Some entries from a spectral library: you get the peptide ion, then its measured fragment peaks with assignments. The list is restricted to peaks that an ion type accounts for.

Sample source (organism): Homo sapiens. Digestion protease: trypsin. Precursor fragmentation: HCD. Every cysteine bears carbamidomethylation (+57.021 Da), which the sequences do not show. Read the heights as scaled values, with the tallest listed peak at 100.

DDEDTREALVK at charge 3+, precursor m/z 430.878
102.055(14.4)[immonium E]  129.102(43.8)[y1-H2O]  130.086(48.3)[y1-NH3]  147.113(65.2)[y1]  185.128(4.9)[internal AL]  203.066(41.5)[a2]  213.051(5.2)[b2-H2O]  217.082(6.5)[internal DT]  231.061(35.3)[b2]  245.076(6.4)[internal DE]
246.181(24.5)[y2]  342.093(4.3)[b3-H2O]  358.225(6.9)[y6++]  359.266(7.8)[y3]  408.750(100.0)[y7++]  466.264(46.7)[y8++]  521.780(23.4)[y9-H2O++]  530.785(67.2)[y9++]  559.342(5.1)[y5]  579.291(5.0)[y10-H2O++]
588.298(23.1)[y10++]
Posterior probability: 0.99

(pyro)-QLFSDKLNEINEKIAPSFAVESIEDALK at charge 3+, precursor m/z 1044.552
120.081(9.2)[immonium F]  147.113(3.6)[y1]  157.097(6.6)[internal PS-CO]  157.133(8.4)[internal IA-CO]  167.082(2.1)[internal PS-H2O]  185.092(15.3)[internal PS]  185.128(9.6)[internal IA]  260.195(3.1)[y2]  314.149(7.4)[internal PSF-H2O]  331.234(3.6)[y3]
332.160(7.9)[internal PSF]  403.197(17.6)[internal APSF]  446.261(4.0)[y4]  502.265(7.6)[y9++]  575.300(6.8)[y5]  688.381(3.1)[y6]  694.356(8.1)[y13-H2O++]  703.363(100.0)[y13++]  738.879(9.2)[y14++]  739.380(11.0)[y14++ isotope]
757.401(2.2)[y7-H2O]  775.422(13.5)[y7]  795.428(2.6)[y15++]  886.450(2.4)[y8-H2O]  904.462(23.0)[y8]  911.447(2.6)[b8-H2O]  1003.530(23.9)[y9]  1074.564(21.9)[y10]  1221.634(10.3)[y11]  1222.628(10.3)[b22++]
1308.656(10.8)[y12]  1405.724(13.5)[y13]  1542.803(91.3)[b13]
Posterior probability: 0.90

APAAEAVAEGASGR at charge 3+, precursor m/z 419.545
101.072(4.0)[internal GA-CO]  102.056(27.6)[immonium E]  112.087(3.7)[immonium R-NH3]  129.066(3.6)[internal GA]  141.102(4.7)[a2]  158.093(5.8)[y1-NH3]  169.097(7.8)[b2]  173.092(11.2)[internal AE-CO]  175.119(14.1)[y1]  195.609(3.1)[y4++]
201.087(19.6)[internal AE]  215.114(6.5)[y2-NH3]  232.141(12.6)[y2]  240.135(12.7)[b3]  272.124(5.2)[internal AAE]  302.146(5.0)[y3-NH3]  311.171(4.3)[b4]  319.173(33.1)[y3]  343.161(4.3)[internal AAEA]  369.177(15.0)[internal PAAE]
390.210(18.3)[y4]  412.219(3.4)[a5]  422.204(6.7)[b5-H2O]  440.215(23.2)[b5]  447.232(100.0)[y5]  483.257(7.7)[a6]  511.252(45.6)[b6]  539.283(10.5)[internal PAAEAV]  558.264(17.7)[y6-H2O]  576.275(39.3)[y6]
582.325(8.3)[a7]  610.321(31.3)[b7]  629.301(3.6)[y7-H2O]  647.312(29.6)[y7]  681.358(10.3)[b8]
Posterior probability: 0.99

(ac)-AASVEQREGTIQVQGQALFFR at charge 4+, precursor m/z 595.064
114.055(9.7)[b1]  120.081(7.0)[immonium F]  175.120(5.7)[y1]  185.093(28.7)[b2]  186.088(5.9)[internal QG]  254.115(30.0)[b3-H2O]  272.124(9.5)[b3]  322.189(12.0)[y2]  353.183(29.7)[b4-H2O]  469.258(54.8)[y3]
483.766(8.1)[y8++]  533.298(13.4)[y9++]  582.344(47.9)[y4]  653.381(62.8)[y5]  781.439(27.3)[y6]  838.459(100.0)[y7]  966.516(46.3)[y8]  1053.493(7.8)[b10-H2O]  1065.587(25.9)[y9]
Posterior probability: 0.99